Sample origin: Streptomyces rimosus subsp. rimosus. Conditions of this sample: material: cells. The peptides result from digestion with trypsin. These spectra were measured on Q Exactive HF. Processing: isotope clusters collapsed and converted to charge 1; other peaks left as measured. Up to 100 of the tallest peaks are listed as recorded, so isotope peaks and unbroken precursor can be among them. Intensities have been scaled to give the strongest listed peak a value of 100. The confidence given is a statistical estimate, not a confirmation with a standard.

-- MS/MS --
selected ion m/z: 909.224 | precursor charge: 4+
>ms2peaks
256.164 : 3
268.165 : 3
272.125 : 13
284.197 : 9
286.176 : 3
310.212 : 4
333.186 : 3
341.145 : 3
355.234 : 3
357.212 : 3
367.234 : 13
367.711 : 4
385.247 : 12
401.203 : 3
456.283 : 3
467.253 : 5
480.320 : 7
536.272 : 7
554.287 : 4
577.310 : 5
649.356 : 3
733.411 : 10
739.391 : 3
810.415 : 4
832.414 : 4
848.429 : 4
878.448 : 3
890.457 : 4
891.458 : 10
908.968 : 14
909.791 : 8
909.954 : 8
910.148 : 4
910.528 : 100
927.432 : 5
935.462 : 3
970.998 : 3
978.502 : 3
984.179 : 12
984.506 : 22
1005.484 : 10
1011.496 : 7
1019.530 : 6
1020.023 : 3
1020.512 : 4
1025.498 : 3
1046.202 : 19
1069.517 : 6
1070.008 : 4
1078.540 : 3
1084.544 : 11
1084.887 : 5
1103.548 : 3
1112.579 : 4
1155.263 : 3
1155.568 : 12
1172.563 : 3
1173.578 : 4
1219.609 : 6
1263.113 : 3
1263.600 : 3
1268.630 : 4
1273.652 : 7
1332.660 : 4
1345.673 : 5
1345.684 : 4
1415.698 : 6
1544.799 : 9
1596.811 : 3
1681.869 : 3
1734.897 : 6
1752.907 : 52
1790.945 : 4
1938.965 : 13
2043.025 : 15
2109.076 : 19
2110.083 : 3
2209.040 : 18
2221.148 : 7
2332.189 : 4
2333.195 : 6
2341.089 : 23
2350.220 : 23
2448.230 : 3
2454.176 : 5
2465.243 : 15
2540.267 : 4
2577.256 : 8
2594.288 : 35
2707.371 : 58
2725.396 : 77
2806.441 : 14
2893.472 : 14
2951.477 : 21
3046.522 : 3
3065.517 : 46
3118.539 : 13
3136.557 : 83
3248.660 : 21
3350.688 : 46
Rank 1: AVITLADGSVIEDQLAVADAHPAGARPFDRPAYAR
Reliability: 99%
Formula: C160H253N47O50
Calculated monoisotopic mass: 3632.8699 Da
Intensity explained: 48%
Cleavages seen: 19 of 34
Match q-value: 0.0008
Protein match: 2-methylcitrate dehydratase (prpD, A0ABY3YSM0)
Position in protein: 411-445
Species: Streptomyces rimosus
Precursor neutral mass: 3632.867 Da
Stretches of unproven order: A1-V2, D7-G8, Q14-L15, A18-D19, P22-D29, P31-R35
Peak assignments:
268.165 → internal TLA-H2O
284.197 → b3
286.176 → internal TLA
355.234 → internal LAVA
357.212 → internal GSVI
367.234 → b4-H2O
385.247 → b4
401.203 → internal TLAD
480.320 → b5-H2O
577.310 → y5
733.411 → y6
1019.530 → y19^2
1020.023 → y19^2 13C
1155.263 → y33^3
1345.673 → y25-NH3^2
1544.799 → y14
1681.869 → y15
1734.897 → y16-H2O
1752.907 → y16
1938.965 → y18
2109.076 → y20
2110.083 → y20 13C
2332.189 → y22-H2O
2333.195 → y22-H2O 13C
2350.220 → y22
2448.230 → y23-NH3
2465.243 → y23
2577.256 → y24-NH3
2594.288 → y24
2707.371 → y25
2806.441 → y26
2893.472 → y27
3065.517 → y29
3118.539 → y30-H2O
3136.557 → y30
3350.688 → y32